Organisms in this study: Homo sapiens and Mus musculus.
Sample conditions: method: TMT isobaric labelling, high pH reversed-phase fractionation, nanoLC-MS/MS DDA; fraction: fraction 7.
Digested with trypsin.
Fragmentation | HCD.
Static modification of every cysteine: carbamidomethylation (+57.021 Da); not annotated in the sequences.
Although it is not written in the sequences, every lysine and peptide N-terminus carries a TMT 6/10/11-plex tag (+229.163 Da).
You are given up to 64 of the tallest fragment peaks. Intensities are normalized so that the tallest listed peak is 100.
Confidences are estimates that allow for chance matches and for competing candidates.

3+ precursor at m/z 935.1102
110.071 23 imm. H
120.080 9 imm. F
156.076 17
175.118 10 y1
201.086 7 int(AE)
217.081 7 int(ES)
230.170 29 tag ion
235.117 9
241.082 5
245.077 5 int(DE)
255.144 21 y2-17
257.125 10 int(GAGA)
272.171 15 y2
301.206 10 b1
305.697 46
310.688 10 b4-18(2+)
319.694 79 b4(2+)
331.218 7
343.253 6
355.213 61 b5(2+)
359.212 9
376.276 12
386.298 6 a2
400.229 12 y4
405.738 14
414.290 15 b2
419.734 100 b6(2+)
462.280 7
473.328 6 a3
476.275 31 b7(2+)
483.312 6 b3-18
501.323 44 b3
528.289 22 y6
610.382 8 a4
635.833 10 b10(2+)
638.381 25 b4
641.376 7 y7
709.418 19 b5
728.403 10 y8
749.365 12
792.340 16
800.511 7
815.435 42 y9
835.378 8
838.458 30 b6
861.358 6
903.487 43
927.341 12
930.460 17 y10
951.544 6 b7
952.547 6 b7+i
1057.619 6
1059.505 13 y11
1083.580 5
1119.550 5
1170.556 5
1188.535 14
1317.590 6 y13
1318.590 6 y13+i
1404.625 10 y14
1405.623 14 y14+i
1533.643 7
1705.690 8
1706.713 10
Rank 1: ALSHAELFGDESEEEDSSLGAGAPR (prob. 99%)
Modifications: only the fixed ones
Chemical formula: C115[13C]4H184N31[15N]O46
Theoretical neutral mass: 2802.3147 Da
Explained intensity: 72%
Source protein: RNA exonuclease 1 homolog (Rexo1, Q7TT28)
Taxon: Mus musculus